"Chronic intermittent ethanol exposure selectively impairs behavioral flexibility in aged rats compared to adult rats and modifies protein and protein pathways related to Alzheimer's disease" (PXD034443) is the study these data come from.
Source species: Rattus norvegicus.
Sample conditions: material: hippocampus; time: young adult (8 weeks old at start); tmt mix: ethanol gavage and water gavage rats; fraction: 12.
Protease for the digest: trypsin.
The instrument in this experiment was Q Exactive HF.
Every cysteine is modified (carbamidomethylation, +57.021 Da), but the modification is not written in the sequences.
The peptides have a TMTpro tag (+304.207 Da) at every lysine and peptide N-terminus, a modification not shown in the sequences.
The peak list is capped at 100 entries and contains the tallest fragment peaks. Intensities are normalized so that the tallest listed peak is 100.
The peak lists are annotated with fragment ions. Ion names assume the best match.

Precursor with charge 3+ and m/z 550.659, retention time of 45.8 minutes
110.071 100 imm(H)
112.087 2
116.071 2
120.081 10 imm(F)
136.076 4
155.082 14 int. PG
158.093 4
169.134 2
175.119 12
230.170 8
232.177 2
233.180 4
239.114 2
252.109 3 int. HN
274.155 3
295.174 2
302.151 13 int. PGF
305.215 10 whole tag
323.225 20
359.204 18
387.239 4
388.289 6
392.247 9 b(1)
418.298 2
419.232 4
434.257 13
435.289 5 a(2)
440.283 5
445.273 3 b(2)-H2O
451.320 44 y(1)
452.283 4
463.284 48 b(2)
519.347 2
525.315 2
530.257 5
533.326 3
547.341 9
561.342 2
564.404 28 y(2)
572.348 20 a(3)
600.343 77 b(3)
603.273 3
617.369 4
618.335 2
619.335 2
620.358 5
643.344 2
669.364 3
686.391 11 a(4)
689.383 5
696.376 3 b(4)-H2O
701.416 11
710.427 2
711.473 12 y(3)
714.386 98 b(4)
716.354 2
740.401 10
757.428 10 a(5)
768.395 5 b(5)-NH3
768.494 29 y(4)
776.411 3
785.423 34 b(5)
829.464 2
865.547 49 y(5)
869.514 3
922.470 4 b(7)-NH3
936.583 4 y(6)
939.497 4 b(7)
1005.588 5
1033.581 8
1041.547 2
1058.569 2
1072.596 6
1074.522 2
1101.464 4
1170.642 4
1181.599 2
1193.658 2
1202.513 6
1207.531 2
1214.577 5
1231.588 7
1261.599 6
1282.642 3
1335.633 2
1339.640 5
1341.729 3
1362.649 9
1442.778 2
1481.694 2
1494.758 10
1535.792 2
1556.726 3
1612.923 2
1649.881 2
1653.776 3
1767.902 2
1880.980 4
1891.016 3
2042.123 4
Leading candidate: SAHNAPGFLK
Chance of being right: 99%
PTMs: only the fixed ones; Calculated mass: 1648.9546 Da; Intensity explained: 67%; Bond coverage: 9 of 9; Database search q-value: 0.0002; Organism: Rattus norvegicus